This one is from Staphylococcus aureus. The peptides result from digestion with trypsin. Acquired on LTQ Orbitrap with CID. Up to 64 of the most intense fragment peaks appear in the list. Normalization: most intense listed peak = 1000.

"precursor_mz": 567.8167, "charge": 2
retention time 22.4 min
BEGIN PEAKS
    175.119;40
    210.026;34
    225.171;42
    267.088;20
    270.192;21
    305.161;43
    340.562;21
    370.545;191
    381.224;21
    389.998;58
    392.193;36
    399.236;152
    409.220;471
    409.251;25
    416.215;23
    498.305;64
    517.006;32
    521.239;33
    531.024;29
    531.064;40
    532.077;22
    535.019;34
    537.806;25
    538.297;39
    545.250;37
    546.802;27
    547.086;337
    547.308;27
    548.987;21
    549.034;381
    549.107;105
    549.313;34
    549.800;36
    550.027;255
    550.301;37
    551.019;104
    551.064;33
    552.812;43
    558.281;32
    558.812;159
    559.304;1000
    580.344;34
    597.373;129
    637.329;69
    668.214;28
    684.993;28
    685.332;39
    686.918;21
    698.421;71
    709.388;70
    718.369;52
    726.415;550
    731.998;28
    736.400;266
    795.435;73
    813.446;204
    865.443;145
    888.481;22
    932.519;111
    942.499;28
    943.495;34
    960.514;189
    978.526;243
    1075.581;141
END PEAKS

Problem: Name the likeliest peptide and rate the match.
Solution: RLEVVESFR [0.99]

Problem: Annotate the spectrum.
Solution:
prec-NH3++	559.30
b6	726.42
y3	409.22
y6	736.40
y8	978.53
b7	813.45
b8	960.51
prec-H2O++	558.81
b3	399.24
y7	865.44
b5	597.37
a8	932.52
b7-H2O	795.44
a6	698.42
b6-NH3	709.39
y5	637.33
b4	498.31
y2-NH3	305.16
y1	175.12
y3-NH3	392.19
b5-NH3	580.34
b8-NH3	943.50
y4-NH3	521.24
b8-H2O	942.50
b3-H2O	381.22
b2	270.19